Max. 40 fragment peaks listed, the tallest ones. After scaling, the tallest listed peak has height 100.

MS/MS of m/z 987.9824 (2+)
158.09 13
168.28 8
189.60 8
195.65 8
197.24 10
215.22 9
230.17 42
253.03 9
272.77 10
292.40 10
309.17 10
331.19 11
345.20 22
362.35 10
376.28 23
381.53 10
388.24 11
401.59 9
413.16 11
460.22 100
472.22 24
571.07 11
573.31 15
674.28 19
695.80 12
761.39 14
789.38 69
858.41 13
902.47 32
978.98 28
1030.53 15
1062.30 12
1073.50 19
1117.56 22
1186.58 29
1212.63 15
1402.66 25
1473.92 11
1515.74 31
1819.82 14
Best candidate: [TMT6plex]-DDISEIQSLASDH[Oxidation]SGR (likely)
Precursor neutral mass: 1973.950 Da
Explained peaks: y4 = 472.22; y6 = 674.28; y8 = 858.41; y10 = 1073.50; y11 = 1186.58; y13 = 1402.66; y14 = 1515.74; b1 = 345.20; b2 = 460.22; b3 = 573.31; b5 = 789.38; b6 = 902.47; b7 = 1030.53; b8 = 1117.56; y1-NH3 = 158.09; b9-H2O = 1212.63; a5 = 761.39; precursor-H2O 2+ = 978.98; intact tag = 230.17

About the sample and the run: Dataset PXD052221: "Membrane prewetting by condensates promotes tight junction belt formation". The sample originates from Canis lupus familiaris. Recorded for this sample: strain: MDCK-II. Digestion: trypsin. Analysis was carried out on Orbitrap Fusion Lumos.